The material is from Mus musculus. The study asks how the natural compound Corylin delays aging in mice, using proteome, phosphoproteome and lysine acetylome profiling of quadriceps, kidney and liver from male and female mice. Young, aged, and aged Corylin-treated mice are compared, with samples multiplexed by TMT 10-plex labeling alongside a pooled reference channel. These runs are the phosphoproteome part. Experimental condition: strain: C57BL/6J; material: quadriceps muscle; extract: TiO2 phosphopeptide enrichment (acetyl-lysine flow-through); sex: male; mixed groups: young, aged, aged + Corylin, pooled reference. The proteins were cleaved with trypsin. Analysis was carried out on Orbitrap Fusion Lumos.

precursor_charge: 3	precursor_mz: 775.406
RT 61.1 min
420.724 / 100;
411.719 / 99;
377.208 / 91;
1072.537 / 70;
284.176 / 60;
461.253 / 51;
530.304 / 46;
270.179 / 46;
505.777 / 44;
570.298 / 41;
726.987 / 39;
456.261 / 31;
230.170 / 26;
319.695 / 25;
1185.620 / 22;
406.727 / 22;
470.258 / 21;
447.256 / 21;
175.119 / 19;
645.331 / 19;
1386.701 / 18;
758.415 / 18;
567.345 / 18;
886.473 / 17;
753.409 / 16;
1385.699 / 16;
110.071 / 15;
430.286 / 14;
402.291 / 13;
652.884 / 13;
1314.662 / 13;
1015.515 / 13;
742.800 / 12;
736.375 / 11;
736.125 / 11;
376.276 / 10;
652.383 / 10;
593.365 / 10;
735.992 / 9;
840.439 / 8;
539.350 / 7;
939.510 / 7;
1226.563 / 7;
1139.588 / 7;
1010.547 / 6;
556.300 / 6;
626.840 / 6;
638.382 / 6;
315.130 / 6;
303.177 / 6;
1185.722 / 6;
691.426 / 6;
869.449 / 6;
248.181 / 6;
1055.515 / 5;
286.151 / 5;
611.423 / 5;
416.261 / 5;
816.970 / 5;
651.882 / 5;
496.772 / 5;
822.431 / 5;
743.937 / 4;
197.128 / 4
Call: [TMT6plex]-K[Lactyl]HADSVAELGEQIDNLQR (confidence 75%)
Observed mass: 2323.196 Da
Peaks accounted for: b(5) 2+ = 420.72 | b(5)-H2O 2+ = 411.72 | b(4) 2+ = 377.21 | y(9) = 1072.54 | b(2) 2+ = 284.18 | b(6)-H2O 2+ = 461.25 | y(4) = 530.30 | b(7) 2+ = 505.78 | b(8) 2+ = 570.30 | cleaved tag = 230.17 | b(3) 2+ = 319.70 | y(10) = 1185.62 | b(6) 2+ = 470.26 | y(1) = 175.12 | y(5) = 645.33 | y(12) isotope = 1386.70 | y(6) = 758.42 | b(2) = 567.35 | y(7) = 886.47 | b(4) = 753.41 | y(12) = 1385.70 | immonium H = 110.07 | b(1) = 430.29 | a(1) = 402.29 | y(11) = 1314.66 | y(8) = 1015.52 | b(4)-NH3 = 736.38 | b(5) = 840.44 | a(2) = 539.35 | b(6) = 939.51 | b(8) = 1139.59 | b(7) = 1010.55 | b(9) 2+ = 626.84 | b(3) = 638.38 | internal-GEQ = 315.13 | y(2) = 303.18 | y(7)-NH3 = 869.45 | y(9)-NH3 = 1055.52 | y(2)-NH3 = 286.15 | y(3) = 416.26 | b(7)-H2O 2+ = 496.77 | b(5)-H2O = 822.43